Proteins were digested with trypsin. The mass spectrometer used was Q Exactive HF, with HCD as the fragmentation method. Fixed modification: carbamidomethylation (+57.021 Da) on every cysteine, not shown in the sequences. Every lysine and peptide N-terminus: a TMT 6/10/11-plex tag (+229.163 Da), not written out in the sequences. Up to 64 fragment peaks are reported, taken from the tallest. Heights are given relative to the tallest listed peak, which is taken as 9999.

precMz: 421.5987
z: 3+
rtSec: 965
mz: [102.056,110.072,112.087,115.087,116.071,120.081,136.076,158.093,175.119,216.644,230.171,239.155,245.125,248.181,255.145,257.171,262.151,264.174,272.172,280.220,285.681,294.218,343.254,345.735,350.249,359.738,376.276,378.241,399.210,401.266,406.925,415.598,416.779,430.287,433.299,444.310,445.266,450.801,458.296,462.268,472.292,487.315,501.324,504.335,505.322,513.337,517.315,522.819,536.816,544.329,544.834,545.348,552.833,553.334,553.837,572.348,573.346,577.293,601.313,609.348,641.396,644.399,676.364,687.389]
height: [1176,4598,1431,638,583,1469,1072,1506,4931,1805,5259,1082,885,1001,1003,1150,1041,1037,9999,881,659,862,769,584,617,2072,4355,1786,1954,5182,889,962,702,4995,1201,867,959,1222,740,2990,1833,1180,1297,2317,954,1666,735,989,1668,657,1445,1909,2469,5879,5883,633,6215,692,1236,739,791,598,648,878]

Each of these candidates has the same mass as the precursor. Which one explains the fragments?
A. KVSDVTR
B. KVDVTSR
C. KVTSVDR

B, i.e. KVDVTSR. Compare the matched b and y ions: 5 for A, 9 for B and 5 for C.

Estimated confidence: almost certain, 99%
Fragment matches: 175.119 -> y1 | 262.151 -> y2 | 462.268 -> y4 | 577.293 -> y5 | 676.364 -> y6 | 294.218 -> b1 2+ | 401.266 -> b3 2+ | 450.801 -> b4 2+ | 501.324 -> b5 2+ | 158.093 -> y1-NH3 | 245.125 -> y2-NH3 | 415.598 -> precursor-H2O 3+ | 112.087 -> Imm-R-NH3 | 230.171 -> whole tag